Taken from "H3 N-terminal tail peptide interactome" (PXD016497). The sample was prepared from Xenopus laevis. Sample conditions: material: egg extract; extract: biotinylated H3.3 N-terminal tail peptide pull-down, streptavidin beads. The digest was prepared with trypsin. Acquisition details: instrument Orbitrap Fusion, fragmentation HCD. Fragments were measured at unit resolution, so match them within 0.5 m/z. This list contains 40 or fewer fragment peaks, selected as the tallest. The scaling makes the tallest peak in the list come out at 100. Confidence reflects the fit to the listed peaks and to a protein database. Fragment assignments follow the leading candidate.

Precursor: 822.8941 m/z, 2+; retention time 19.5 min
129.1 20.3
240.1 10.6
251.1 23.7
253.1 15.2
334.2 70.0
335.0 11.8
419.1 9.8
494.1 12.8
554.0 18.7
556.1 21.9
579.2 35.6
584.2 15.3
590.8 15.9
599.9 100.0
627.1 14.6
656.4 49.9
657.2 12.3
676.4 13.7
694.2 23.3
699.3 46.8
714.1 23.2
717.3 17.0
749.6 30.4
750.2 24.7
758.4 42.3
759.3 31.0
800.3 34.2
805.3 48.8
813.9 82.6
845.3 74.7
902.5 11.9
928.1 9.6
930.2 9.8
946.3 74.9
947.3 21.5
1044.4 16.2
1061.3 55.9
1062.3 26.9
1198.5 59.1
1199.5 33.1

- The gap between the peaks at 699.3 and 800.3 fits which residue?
  The gap is 101.0, which matches threonine (T), residue mass 101.0.

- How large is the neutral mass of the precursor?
  The neutral mass is 1643.774 Da, from (m/z − 1.00728) × 2.

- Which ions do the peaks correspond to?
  {"y1-H2O": 129.1, "b3": 334.2, "a4": 419.1, "a5 or b10^2": 556.1, "b5": 584.2, "y10-H2O^2": 590.8, "y10^2": 599.9, "y11^2": 656.4, "b6": 699.3, "y12^2": 714.1, "y13^2 or b13^2": 749.6, "b7": 800.3, "parent-H2O^2": 813.9, "y7": 845.3, "y8": 946.3, "y8 M+1": 947.3, "y9-NH3": 1044.4, "y9": 1061.3, "y9 M+1": 1062.3, "y10": 1198.5, "y10 M+1": 1199.5}

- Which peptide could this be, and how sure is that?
  FADLHDTPGRMQEK (confident)

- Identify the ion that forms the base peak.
  At m/z 599.9: y10^2, corresponding to the last 10 residues (HDTPGRMQEK), charge 2+.

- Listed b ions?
  b3, b5, b6 and b7.

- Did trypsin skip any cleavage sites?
  Yes, 1; the enzyme did not cut after R10.